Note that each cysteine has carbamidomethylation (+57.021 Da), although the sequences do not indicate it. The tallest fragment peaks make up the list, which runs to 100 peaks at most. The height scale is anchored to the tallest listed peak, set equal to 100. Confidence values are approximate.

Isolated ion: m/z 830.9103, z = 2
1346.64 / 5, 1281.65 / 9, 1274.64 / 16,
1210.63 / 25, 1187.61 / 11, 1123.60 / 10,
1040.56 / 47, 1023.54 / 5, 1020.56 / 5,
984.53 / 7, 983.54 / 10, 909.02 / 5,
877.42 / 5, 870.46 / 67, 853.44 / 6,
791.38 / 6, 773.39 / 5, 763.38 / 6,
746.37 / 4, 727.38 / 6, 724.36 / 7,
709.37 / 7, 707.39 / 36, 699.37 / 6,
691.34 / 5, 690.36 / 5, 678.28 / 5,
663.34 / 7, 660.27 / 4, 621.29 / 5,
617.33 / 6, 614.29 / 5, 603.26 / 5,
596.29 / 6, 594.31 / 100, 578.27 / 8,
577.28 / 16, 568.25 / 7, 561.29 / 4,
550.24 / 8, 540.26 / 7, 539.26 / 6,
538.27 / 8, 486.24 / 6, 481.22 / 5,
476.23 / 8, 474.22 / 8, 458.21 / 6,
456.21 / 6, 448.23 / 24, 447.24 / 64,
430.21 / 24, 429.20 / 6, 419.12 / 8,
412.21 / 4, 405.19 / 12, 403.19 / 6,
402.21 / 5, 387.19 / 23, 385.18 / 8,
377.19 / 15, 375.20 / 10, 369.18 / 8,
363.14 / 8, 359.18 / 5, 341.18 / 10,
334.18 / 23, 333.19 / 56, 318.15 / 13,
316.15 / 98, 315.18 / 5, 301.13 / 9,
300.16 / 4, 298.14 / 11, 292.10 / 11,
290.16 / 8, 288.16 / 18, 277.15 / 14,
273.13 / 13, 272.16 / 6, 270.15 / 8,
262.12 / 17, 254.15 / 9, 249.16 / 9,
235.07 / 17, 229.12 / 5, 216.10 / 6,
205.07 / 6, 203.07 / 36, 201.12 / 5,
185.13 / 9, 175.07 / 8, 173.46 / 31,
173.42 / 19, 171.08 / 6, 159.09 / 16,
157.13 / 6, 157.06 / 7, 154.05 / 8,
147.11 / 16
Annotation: y1 147.11, y2 333.19, y3 447.24, y4 594.31, y5 707.39, y6 870.46, y7 983.54, y8 1040.56, y9 1187.61, y10 1274.64, b2 203.07, b3 316.15, b4 387.19, b5 474.22, b7 678.28, y2-H2O 315.18, y3-NH3 430.21, y4-NH3 577.28, y5-NH3 690.36, y6-NH3 853.44, y8-NH3 1023.54, y9-CH4SO 1123.60, y10-CH4SO 1210.63, b3-H2O 298.14, b4-H2O 369.18, b5-H2O 456.21, b7-CH4SO 614.29, b7-H2O 660.27, a2 175.07, a3 288.16, int(LA-CO) 157.13, int(LA) 185.13, int(DL-CO) 201.12, int(M[+15.9949]G) 205.07, int(DL) 229.12, int(SM[+15.9949]) 235.07, int(IY-CO) 249.16, int(LAS-H2O) 254.15, int(FN) 262.12, int(LAS) 272.16, int(NW-CO) 273.13, int(IY) 277.15, int(SM[+15.9949]G) 292.10, int(DLA) 300.16, int(NW) 301.13, int(M[+15.9949]GI) 318.15, int(ASM[+15.9949]G) 363.14, int(IFN) 375.20, int(SM[+15.9949]GI) 405.19, int(YIFN) 538.27, immonium W 159.09
Proposed sequence: SDLASM[+15.9949]GIYIFNWK (0.99)
Modifications: oxidation on M6
Molecular formula: C77H113N17O22S
Monoisotopic mass: 1659.7967 Da
Precursor mass error: +5.6 ppm
Matched intensity: 71%
Bond coverage: 12 of 13
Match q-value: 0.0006
Observed mass: 1659.806 Da
Residues whose order the peaks leave open: S1-D2

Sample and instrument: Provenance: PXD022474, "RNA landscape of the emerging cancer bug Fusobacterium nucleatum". Origin (species): Fusobacterium nucleatum subsp. nucleatum ATCC 23726. Conditions of this sample: strain: ATCC 23726. Proteolysis: trypsin. Setup: Orbitrap Fusion, HCD.